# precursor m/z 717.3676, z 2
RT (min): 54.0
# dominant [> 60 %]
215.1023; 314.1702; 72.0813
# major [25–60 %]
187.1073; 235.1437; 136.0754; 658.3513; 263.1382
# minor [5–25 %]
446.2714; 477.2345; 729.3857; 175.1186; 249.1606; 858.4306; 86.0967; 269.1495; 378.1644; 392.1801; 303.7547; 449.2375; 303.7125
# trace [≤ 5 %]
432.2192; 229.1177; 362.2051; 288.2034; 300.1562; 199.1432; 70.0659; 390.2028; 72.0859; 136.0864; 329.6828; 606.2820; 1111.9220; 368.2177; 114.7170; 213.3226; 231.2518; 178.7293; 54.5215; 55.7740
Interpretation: DVVYVEAPDSALR
P(correct): 99%
Lower-ranked matches: none in contention
Mods: none
Elemental formula: C63H100N16O22
Precursor mass error: +0.6 ppm
Source protein: Isoleucine--tRNA ligase (ileS, A0A3F3H804)
Protein positions: 728-740
Taxon: Fructobacillus tropaeoli
Neutral mass: 1432.721 Da
Identified fragments: imm. P 70.0659, imm. V 72.0813, imm. L/I 86.0967, imm. Y 136.0754, y1 175.1186, a2 187.1073, int(VV) 199.1432, b2 215.1023, int(VE) 229.1177, int(VY-CO) 235.1437, int(VY) 263.1382, y2 288.2034, int(VEA) 300.1562, b3 314.1702, y6++ 329.6828, int(VVY) 362.2051, int(YVE) 392.1801, y4 446.2714, a4 449.2375, b4 477.2345, y6 658.3513, y7 729.3857, y8 858.4306

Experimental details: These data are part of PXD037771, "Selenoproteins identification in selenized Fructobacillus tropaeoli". organism=Fructobacillus tropaeoli. Cleavage enzyme: trypsin. The spectra come from Q Exactive HF, and fragmentation was by HCD.